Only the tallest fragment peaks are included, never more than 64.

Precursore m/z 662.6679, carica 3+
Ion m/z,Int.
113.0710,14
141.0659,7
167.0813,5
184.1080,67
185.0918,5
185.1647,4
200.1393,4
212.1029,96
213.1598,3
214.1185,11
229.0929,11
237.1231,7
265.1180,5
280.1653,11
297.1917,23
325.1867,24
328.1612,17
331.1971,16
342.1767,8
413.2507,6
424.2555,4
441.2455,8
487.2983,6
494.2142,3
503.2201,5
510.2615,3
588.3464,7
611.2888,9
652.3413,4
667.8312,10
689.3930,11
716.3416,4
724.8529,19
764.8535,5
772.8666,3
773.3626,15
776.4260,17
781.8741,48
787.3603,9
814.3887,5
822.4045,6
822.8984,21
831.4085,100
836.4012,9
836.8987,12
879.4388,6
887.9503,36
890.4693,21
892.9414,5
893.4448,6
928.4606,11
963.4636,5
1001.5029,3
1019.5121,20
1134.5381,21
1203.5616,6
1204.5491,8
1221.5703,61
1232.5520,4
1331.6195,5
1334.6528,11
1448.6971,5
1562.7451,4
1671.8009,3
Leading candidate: (+26.02)-NAIVNNLSDENSTTRPSK, probability 0.85
Modifications: an acetaldehyde adduct on the N-terminus; Calculated mass: 1984.9814 Da; Protein: Shugoshin (SGO1, Q08490); Position in protein: 511-528; Species: Saccharomyces cerevisiae; Stretches of unproven order: P16-K18
Assigned peaks:
113.0710	a1
141.0659	b1
167.0813	internal PS-H2O
184.1080	a2
185.0918	internal PS
185.1647	internal IV-CO
212.1029	b2
213.1598	internal IV
214.1185	internal VN
229.0929	internal NN
297.1917	a3
325.1867	b3
328.1612	internal VNN
331.1971	y3
342.1767	internal NNL
424.2555	b4
441.2455	internal IVNN
487.2983	y4
510.2615	y9²⁺
588.3464	y5
611.2888	y11²⁺
652.3413	b6
667.8312	y12²⁺
689.3930	y6
716.3416	y13-NH3²⁺
724.8529	y13²⁺
772.8666	y14-H2O²⁺
773.3626	y14-NH3²⁺
776.4260	y7
781.8741	y14²⁺
822.4045	y15-H2O²⁺
822.8984	y15-NH3²⁺
831.4085	y15²⁺
879.4388	y16-NH3²⁺
887.9503	y16²⁺
890.4693	y8
1001.5029	y9-H2O
1019.5121	y9
1134.5381	y10
1203.5616	y11-H2O
1204.5491	y11-NH3
1221.5703	y11
1334.6528	y12
1448.6971	y13
1562.7451	y14

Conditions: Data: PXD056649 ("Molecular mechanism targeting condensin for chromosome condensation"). The analysed material came from Saccharomyces cerevisiae. Purified proteins crosslinked with BS3 (or EDC/NHS), resolved by SDS-PAGE, bands reduced, alkylated, digested with GluC plus trypsin or trypsin only; EASY-Spray 50 cm C18 nanoLC, Orbitrap Fusion Lumos, high/high MS and MS2 in Orbitrap. The proteins underwent trypsin digestion. Mass spectrometer used: Orbitrap Fusion Lumos.